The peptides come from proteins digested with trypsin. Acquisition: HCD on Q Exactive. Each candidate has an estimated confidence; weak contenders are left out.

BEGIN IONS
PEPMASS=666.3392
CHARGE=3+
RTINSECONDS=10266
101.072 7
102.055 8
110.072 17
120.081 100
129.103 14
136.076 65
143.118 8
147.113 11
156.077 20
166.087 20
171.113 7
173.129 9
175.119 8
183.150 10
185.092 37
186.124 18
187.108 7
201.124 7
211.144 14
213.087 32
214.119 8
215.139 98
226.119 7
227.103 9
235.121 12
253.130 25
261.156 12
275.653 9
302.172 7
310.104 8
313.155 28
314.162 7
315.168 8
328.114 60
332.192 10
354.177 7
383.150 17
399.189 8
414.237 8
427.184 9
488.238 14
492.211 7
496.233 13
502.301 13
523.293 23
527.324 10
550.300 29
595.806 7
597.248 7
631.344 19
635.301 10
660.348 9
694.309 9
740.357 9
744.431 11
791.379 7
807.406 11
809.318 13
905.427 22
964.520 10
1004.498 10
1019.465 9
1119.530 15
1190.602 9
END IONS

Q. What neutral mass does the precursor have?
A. 1995.996 Da, the result of (m/z minus 1.00728) times 3.

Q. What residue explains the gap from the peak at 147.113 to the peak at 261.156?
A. The peaks are 114.043 apart, matching asparagine (N) with residue mass 114.043.

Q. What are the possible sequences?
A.
1) LGLTMQYPEGYLEAVANK (99%)

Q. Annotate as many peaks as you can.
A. 101.07: Imm-Q | 102.06: Imm-E | 129.10: y1-H2O | 136.08: Imm-Y | 143.12: a2 | 147.11: y1 | 171.11: b2 | 261.16: y2 | 315.17: y3-NH3 | 332.19: y3 | 414.24: y4-NH3 | 502.30: y5 | 595.81: y11++ | 631.34: y6 | 660.35: p-H2O+++ | 744.43: y7 | 807.41: b7 | 905.43: y16-NH3++ | 964.52: y9 | 1190.60: y11

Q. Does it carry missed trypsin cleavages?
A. Missed sites: 0.

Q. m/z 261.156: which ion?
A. m/z 261.156 is y2: the last 2 residues (NK), charge 1+.

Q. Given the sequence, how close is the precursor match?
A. m/z calculated: 666.3398. Resulting error: -0.9 ppm.